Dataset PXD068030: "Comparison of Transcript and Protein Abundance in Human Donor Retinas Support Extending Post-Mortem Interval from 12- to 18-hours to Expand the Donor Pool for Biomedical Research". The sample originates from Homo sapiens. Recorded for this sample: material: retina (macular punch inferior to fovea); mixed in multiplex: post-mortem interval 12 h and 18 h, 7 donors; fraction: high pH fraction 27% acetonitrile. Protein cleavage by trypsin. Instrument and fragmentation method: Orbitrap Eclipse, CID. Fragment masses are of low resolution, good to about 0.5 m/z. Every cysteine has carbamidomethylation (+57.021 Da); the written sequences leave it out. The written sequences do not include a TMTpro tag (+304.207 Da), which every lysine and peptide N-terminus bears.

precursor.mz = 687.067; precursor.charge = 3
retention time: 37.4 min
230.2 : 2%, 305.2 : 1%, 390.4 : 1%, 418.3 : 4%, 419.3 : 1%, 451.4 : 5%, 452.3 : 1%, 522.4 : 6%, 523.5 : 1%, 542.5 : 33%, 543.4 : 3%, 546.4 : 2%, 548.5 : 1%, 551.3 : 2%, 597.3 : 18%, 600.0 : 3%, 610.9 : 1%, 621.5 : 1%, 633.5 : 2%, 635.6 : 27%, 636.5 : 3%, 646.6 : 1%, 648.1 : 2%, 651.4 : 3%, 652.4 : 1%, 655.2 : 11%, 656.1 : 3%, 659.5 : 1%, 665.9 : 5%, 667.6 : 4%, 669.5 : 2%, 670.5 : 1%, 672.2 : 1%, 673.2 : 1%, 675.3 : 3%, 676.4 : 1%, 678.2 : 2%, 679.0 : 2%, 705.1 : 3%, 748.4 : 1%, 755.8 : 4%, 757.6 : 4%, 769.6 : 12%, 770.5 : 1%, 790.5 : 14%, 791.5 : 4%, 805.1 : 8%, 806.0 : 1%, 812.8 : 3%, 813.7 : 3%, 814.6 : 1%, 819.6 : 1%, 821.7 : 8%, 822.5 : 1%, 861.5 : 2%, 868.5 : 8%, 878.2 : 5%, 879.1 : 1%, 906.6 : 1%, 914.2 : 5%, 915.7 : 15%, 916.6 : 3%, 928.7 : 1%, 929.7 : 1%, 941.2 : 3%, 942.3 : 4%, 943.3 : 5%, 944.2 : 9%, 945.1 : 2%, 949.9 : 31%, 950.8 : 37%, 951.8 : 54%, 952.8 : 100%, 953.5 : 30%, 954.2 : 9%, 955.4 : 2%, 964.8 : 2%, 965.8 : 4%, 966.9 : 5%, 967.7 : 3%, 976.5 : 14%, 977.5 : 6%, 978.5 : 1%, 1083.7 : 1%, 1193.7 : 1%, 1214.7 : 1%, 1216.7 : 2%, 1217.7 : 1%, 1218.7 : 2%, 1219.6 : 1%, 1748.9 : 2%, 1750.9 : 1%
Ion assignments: b1 at 418.3, b1 iso1 at 419.3, y1 at 451.4, y1 iso1 at 452.3, y2 at 522.4, y2 iso1 at 523.5, y4^2 at 542.5, b2 at 546.4, y5^2 at 600.0, y3-H2O at 633.5, y6^2 at 635.6, y3 at 651.4, y3 iso1 at 652.4, b3 at 675.3, b3 iso1 at 676.4, b7^2 at 705.1, y8^2 at 757.6, b8^2 at 769.6, b4 at 790.5, b4 iso1 at 791.5, b9^2 at 805.1, y9^2 at 821.7, b6 at 976.5, b6 iso1 at 977.5
Top hit: LQEDADKEAK (firm, 99%)
Formula: C71[13C]21H154N16[15N]6O29; Intensity explained: 27%; Protein's organism: Homo sapiens